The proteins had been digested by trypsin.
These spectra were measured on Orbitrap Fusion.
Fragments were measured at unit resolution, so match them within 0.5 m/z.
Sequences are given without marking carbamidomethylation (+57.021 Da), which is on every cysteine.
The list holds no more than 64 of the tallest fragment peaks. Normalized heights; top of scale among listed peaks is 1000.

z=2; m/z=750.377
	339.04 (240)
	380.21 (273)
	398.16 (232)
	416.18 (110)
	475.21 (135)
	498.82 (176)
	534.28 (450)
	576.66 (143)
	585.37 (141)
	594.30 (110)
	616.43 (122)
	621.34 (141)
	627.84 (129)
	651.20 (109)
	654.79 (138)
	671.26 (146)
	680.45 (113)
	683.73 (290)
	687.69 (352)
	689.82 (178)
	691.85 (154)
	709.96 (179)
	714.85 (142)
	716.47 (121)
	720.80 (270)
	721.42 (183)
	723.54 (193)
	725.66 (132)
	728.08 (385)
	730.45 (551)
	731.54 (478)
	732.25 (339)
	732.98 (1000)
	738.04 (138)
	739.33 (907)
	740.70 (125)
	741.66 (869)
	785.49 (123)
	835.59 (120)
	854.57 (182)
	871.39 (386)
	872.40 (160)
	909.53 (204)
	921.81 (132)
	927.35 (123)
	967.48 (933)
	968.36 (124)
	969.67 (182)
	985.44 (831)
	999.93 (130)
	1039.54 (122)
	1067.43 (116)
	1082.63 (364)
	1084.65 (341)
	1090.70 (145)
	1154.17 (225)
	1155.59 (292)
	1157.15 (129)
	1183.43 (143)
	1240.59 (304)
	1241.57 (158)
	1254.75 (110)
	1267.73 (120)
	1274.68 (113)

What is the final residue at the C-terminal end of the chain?
R (arginine).

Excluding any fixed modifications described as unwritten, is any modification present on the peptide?
None.

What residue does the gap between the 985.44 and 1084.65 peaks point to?
The gap equals 99.21 and corresponds to valine (V), which has a residue mass of 99.07.

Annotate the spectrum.
871.39 = y7, 985.44 = y8 +N, 1084.65 = y9 +V, 1155.59 = y10 +A, 627.84 = y11^2 +V, 416.18 = b5, 716.47 = b8 +VNS, 398.16 = b5-H2O, 1254.75 = y11 or b12, 741.66 = p-H2O^2, 872.40 = y7 isotope

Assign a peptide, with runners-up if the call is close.
SASVAVNSDYFIAR
Match probability: 99%
Alternative assignments: none

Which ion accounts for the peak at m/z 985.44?
It is y8 at m/z 985.44: the last 8 residues (NSDYFIAR), charge 1+.

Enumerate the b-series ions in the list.
b5 and b8.

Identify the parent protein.
Pectinesterase (KP509_19G035900, A0A8T2SJM9), residues 173 to 186; it is shared, with other genes numbering 1.